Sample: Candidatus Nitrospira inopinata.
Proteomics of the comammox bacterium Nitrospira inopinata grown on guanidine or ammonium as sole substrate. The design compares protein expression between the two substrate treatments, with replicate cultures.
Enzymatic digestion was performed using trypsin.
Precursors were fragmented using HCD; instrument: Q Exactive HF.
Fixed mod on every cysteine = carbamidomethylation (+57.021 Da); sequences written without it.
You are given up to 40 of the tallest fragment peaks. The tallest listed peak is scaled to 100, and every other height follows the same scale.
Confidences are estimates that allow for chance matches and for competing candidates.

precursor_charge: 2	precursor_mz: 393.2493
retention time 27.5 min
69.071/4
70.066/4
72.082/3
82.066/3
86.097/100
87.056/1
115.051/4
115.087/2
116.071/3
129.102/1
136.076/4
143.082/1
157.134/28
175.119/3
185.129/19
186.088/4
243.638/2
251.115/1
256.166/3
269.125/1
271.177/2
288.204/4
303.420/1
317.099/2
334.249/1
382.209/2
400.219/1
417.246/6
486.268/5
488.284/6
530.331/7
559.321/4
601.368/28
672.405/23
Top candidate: IAALERL (prob. 0.80) / IAAIERL (prob. 0.20)
Peak identities for the leading candidate: 86.097 is imm L/I | 157.134 is a(2) | 601.368 is y(5) | 672.405 is y(6) | 185.129 is b(2) | 530.331 is y(4) | 417.246 is y(3) | 288.204 is y(2) | 256.166 is b(3) | 115.087 is AA-CO internal | 271.177 is y(2)-NH3 | 143.082 is AA internal | 400.219 is y(3)-NH3